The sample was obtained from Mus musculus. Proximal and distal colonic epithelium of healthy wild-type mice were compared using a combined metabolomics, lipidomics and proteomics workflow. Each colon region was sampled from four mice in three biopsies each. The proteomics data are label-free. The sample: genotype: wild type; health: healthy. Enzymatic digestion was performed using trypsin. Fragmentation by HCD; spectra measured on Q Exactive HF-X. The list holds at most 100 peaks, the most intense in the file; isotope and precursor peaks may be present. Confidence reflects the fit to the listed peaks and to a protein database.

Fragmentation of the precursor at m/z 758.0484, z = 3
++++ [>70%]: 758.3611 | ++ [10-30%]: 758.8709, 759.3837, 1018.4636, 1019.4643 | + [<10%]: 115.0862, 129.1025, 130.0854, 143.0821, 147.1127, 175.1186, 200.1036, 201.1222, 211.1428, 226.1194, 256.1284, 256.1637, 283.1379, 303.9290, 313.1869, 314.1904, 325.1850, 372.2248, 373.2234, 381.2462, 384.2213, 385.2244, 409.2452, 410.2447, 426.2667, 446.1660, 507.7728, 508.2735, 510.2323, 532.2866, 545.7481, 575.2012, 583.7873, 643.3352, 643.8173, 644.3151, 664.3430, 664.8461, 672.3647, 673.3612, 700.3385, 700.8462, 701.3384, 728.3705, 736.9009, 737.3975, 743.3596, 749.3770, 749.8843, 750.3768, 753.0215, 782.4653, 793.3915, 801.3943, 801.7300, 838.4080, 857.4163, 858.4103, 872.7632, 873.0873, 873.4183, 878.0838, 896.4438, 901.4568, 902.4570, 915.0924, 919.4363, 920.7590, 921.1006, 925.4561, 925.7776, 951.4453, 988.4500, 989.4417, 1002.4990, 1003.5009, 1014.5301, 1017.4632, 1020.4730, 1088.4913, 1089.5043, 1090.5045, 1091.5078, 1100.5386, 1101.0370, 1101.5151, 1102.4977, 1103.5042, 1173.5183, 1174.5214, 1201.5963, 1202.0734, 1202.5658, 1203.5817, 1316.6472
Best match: DKKSPLIESTANMENNQPQK
Match probability: 0.99
Runners-up: none
Molecular formula: C94H158N28O35S; Error: +3.0 ppm; Bond coverage: 8 of 19; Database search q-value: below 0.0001; Source protein: Protein phosphatase 1 regulatory subunit 12A (Ppp1r12a, Q9DBR7); Position in protein: 296-315; Measured neutral mass: 2271.123 Da
Peaks accounted for:
- b3, 372.2248
- y1-18, 129.1025
- y7, 857.4163
- y9, 1102.4977
- y6, 728.3705
- y9 13C, 1103.5042
- b2-18, 226.1194
- y1, 147.1127
- y8, 988.4500
- y10, 1173.5183
- y1-17, 130.0854
- y10 13C, 1174.5214
- b7, 782.4653